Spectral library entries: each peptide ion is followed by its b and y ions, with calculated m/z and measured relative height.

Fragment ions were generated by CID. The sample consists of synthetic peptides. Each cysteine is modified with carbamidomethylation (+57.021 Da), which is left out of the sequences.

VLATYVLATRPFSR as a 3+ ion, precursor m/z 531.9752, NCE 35
{213.160, 50} b2
{284.197, 10} b3
{417.733, 20} y7 2+
{506.272, 40} y4
{523.809, 20} y9 2+
{544.827, 10} b10 2+
{605.341, 40} y10 2+
{655.864, 60} y11 2+
{691.383, 999} y12 2+
{747.925, 30} y13 2+

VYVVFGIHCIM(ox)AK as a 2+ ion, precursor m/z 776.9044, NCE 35
{263.139, 270} b2
{362.207, 420} b3
{365.185, 130} y3
{388.183, 50} y6 2+
{444.725, 10} y7 2+
{461.276, 120} b4
{473.236, 70} y8 2+
{478.269, 90} y4
{538.273, 30} b9 2+
{546.770, 280} y9 2+
{594.815, 20} b10 2+
{596.304, 529} y10 2+
{608.344, 110} b5
{638.300, 410} y5
{645.839, 629} y11 2+
{665.366, 150} b6
{668.333, 30} b11 2+
{703.852, 40} b12 2+
{727.370, 190} y12 2+
{888.443, 200} y7
{915.509, 270} b8
{945.464, 999} y8
{1075.539, 120} b9
{1092.533, 829} y9
{1188.623, 160} b10
{1191.601, 290} y10
{1290.670, 100} y11
{1335.659, 110} b11
{1406.696, 100} b12

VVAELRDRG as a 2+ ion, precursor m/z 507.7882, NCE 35
{199.144, 190} b2
{232.140, 599} y2
{270.181, 70} b3
{308.680, 869} y5 2+
{334.708, 30} b6 2+
{347.167, 160} y3
{373.201, 60} y6 2+
{392.222, 20} b7 2+
{399.224, 90} b4
{408.720, 170} y7 2+
{458.254, 240} y8 2+
{470.272, 699} b8 2+
{616.353, 70} y5
{668.409, 110} b6
{745.395, 30} y6
{783.436, 999} b7
{816.432, 90} y7

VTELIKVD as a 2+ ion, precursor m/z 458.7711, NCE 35
{134.045, 20} y1
{201.123, 350} b2
{233.113, 130} y2
{330.166, 80} b3
{342.718, 30} b6 2+
{358.713, 60} y6 2+
{361.208, 300} y3
{392.252, 50} b7 2+
{409.237, 140} y7 2+
{443.250, 230} b4
{474.292, 380} y4
{556.334, 220} b5
{587.376, 320} y5
{684.429, 110} b6
{716.419, 999} y6
{783.497, 170} b7
{817.467, 100} y7

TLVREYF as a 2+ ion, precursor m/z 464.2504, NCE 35
{166.086, 190} y1
{215.139, 290} b2
{314.207, 40} b3
{329.150, 40} y2
{381.711, 110} b6 2+
{413.727, 30} y6 2+
{470.309, 20} b4
{599.351, 50} b5
{614.293, 170} y4
{713.362, 999} y5
{762.414, 410} b6
{826.446, 10} y6

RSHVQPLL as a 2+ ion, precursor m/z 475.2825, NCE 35
{244.140, 10} b2
{245.186, 40} y2
{304.667, 100} b5 2+
{342.239, 679} y3
{353.193, 260} b6 2+
{381.199, 50} b3
{397.232, 10} y7 2+
{409.735, 999} b7 2+
{480.268, 30} b4
{608.326, 999} b5
{706.425, 20} y6
{818.463, 10} b7

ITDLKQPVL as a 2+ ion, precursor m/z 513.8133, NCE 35
{215.139, 195} b2
{231.170, 11} y2
{328.223, 172} y3
{330.166, 92} b3
{398.732, 195} b7 2+
{406.747, 23} y7 2+
{443.250, 161} b4
{448.266, 999} b8 2+
{456.282, 69} y4
{457.271, 92} y8 2+
{571.345, 46} b5
{584.377, 184} y5
{697.461, 92} y6
{699.404, 218} b6
{796.456, 23} b7
{812.488, 528} y7
{895.525, 195} b8
{913.535, 57} y8

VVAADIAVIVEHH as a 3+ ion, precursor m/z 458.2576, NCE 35
{199.144, 50} b2
{552.296, 20} y10 2+
{587.814, 999} y11 2+
{637.349, 40} y12 2+